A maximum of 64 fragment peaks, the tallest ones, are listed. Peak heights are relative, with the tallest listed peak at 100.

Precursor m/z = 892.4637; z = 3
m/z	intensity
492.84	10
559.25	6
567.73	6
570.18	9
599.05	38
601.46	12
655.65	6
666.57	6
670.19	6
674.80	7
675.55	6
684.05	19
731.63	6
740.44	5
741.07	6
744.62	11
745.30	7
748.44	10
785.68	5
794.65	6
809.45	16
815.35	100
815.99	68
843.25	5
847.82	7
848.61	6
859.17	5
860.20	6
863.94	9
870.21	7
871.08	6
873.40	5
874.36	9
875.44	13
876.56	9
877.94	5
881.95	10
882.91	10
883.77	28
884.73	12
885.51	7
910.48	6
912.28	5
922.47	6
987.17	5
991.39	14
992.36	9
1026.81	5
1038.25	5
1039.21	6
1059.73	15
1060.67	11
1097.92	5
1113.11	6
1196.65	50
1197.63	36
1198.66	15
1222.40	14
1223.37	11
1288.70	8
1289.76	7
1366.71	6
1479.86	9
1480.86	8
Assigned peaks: 492.84 y8++ | 599.05 y10++ | 601.46 y5 | 684.05 b12++ | 740.44 b13++ | 744.62 y19+++ | 748.44 y6 | 785.68 y13++ | 815.35 y21+++ | 883.77 y15++ | 910.48 b8 | 991.39 y17++ | 1038.25 b18++ | 1059.73 y18++ | 1196.65 y10 | 1197.63 y10 13C | 1222.40 y21++ | 1366.71 b12 | 1479.86 b13 | 1480.86 b13 13C
Possible identities:
- TMPDLHSQPVLFIPDVHFANLQR (confidence 99%)
Precursor error: +0.1 ppm; Matched intensity: 50%; Cleavages seen: 11 of 22; Source protein: Grainyhead-like protein 2 homolog (GRHL2, Q6ISB3); Residues: 470-492; Measured neutral mass: 2674.369 Da

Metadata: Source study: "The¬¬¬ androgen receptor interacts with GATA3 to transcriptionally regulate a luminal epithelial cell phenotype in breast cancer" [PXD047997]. The sample material stems from Homo sapiens. The sample: material: breast cancer cell line chromatin; extract: chromatin immunoprecipitation (RIME). Digestion: trypsin. Which instrument and fragmentation? LTQ Orbitrap Velos and CID. Fragment m/z values are accurate only to about 0.5.